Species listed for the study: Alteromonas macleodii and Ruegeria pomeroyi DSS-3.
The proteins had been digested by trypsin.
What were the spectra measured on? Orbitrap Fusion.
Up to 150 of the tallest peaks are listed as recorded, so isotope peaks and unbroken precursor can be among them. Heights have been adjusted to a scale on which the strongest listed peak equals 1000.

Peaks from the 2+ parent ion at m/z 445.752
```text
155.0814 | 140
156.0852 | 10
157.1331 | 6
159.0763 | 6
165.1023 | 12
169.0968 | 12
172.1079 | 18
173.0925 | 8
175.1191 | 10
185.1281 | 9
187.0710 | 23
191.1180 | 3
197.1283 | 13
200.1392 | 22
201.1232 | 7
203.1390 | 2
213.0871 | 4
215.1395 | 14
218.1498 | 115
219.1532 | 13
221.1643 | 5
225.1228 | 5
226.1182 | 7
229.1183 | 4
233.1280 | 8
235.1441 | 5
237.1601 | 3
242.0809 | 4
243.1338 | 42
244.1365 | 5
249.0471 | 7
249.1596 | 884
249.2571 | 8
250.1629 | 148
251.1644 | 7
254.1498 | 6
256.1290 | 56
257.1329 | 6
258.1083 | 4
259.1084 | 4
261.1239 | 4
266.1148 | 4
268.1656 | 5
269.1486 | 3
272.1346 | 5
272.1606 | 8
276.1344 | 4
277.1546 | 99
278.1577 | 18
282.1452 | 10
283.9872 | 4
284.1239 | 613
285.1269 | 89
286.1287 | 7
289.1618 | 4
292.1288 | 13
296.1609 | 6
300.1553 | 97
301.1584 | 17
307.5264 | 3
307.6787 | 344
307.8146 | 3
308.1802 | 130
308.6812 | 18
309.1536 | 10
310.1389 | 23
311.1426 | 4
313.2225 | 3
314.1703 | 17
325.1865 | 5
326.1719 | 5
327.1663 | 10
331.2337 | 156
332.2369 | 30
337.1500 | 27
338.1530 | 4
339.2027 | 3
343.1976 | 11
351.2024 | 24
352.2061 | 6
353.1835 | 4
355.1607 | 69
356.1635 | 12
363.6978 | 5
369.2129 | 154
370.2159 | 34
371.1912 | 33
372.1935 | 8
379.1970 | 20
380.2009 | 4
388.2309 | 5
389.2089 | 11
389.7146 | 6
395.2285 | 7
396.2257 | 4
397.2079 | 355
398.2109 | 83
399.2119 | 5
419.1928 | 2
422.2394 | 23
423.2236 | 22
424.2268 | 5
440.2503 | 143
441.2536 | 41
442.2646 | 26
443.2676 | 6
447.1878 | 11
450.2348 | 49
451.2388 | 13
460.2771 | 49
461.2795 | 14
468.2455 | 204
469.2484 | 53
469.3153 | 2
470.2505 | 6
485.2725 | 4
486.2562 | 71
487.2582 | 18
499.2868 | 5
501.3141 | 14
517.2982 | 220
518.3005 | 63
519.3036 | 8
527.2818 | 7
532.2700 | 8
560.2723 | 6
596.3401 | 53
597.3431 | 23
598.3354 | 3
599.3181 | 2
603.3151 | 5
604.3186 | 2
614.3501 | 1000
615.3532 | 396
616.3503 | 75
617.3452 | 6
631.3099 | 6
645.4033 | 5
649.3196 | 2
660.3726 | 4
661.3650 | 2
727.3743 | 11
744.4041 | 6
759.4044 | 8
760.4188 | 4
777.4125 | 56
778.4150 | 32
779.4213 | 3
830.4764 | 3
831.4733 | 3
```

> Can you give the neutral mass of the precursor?
The expression (m/z − 1.00728) × 2 evaluates to 889.489 Da.

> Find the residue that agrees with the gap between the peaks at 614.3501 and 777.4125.
It works out to 163.0624, which fits tyrosine (Y) (residue mass 163.0633).

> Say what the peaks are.
m/z 155.08: int(PG)
m/z 156.09: int(PG) iso1
m/z 157.13: int(LA-CO)
m/z 159.08: int(GE-CO)
m/z 185.13: int(LA)
m/z 187.07: int(GE)
m/z 200.14: y2-H2O
m/z 201.12: y2-NH3
m/z 215.14: int(EL-CO)
m/z 218.15: y2
m/z 219.15: y2 iso1
m/z 225.12: int(EL-H2O)
m/z 233.13: int(YP-CO)
m/z 243.13: int(EL)
m/z 244.14: int(EL) iso1
m/z 249.16: a2
m/z 250.16: a2 iso1
m/z 251.16: a2 iso2
m/z 261.12: int(YP)
m/z 266.11: int(PGE-H2O)
m/z 277.15: b2
m/z 278.16: b2 iso1
m/z 282.15: int(GEL-H2O)
m/z 284.12: int(PGE)
m/z 285.13: int(PGE) iso1
m/z 286.13: int(PGE) iso2
m/z 296.16: int(ELA-H2O)
m/z 300.16: int(GEL)
m/z 301.16: int(GEL) iso1
m/z 307.68: y6++
m/z 308.18: y6++ iso1
m/z 308.68: y6++ iso2
m/z 313.22: y3-H2O
m/z 314.17: int(ELA)
m/z 331.23: y3
m/z 332.24: y3 iso1
m/z 371.19: int(GELA)
m/z 372.19: int(GELA) iso1
m/z 389.21: y7++
m/z 389.71: y7++ iso1
m/z 397.21: int(PGEL)
m/z 398.21: int(PGEL) iso1
m/z 399.21: int(PGEL) iso2
m/z 442.26: y4-H2O
m/z 443.27: y4-H2O iso1
m/z 447.19: int(YPGE)
m/z 460.28: y4
m/z 461.28: y4 iso1
m/z 468.25: int(PGELA)
m/z 469.25: int(PGELA) iso1
m/z 470.25: int(PGELA) iso2
m/z 499.29: y5-H2O
m/z 517.30: y5
m/z 518.30: y5 iso1
m/z 519.30: y5 iso2
m/z 560.27: b5
m/z 596.34: y6-H2O
m/z 597.34: y6-H2O iso1
m/z 614.35: y6
m/z 615.35: y6 iso1
m/z 759.40: y7-H2O
m/z 777.41: y7
m/z 778.42: y7 iso1
m/z 779.42: y7 iso2

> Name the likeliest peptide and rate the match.
  IYPGELAK (high)
Another precursor seems to contribute: FQDLVNR, charge 2, m/z 446.24; its peaks: y1 175.12, b2 276.13, y2 289.16, y3 388.23, y4 501.31, b5 603.32, y6 744.40